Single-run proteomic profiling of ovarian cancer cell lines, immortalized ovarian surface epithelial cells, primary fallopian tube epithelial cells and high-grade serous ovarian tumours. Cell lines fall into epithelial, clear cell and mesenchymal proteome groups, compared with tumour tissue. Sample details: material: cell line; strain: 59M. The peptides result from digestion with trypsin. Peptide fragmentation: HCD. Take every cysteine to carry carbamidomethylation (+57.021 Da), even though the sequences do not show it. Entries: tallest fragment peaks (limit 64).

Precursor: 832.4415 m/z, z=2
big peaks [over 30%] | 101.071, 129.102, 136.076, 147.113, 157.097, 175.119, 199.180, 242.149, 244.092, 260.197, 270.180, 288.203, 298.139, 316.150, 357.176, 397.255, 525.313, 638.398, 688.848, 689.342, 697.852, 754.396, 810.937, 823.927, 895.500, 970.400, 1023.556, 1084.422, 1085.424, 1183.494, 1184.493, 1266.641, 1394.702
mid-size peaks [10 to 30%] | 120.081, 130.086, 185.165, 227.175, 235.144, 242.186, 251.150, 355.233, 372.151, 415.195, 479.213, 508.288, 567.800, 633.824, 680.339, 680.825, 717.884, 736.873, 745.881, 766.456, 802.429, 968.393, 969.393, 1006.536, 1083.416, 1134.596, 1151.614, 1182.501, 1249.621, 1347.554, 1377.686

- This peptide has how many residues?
  It contains 13 residues.

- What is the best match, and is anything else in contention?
  (+43.01)-LIQDQQEQIQHLK (very high)

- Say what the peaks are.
  101.071: Q immonium
129.102: a1
130.086: y1-NH3
147.113: y1
157.097: b1
242.149: IQ internal
242.186: a2
244.092: QD internal
251.150: HL internal
260.197: y2
270.180: b2
357.176: IQD internal
372.151: QDQ internal
397.255: y3
508.288: y4-NH3
525.313: y4
567.800: y9-NH3(2+)
633.824: y10(2+)
638.398: y5
688.848: y11-H2O(2+)
689.342: y11-NH3(2+)
697.852: y11(2+)
745.881: y12-NH3(2+)
754.396: y12(2+)
766.456: y6
823.927: precursor-NH3(2+)
895.500: y7
1006.536: y8-NH3
1023.556: y8
1134.596: y9-NH3
1151.614: y9
1249.621: b10-H2O
1266.641: y10
1377.686: y11-NH3
1394.702: y11

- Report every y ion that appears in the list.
  y1, y2, y3, y4, y5, y6, y7, y8, y9, y10, y11 and y12.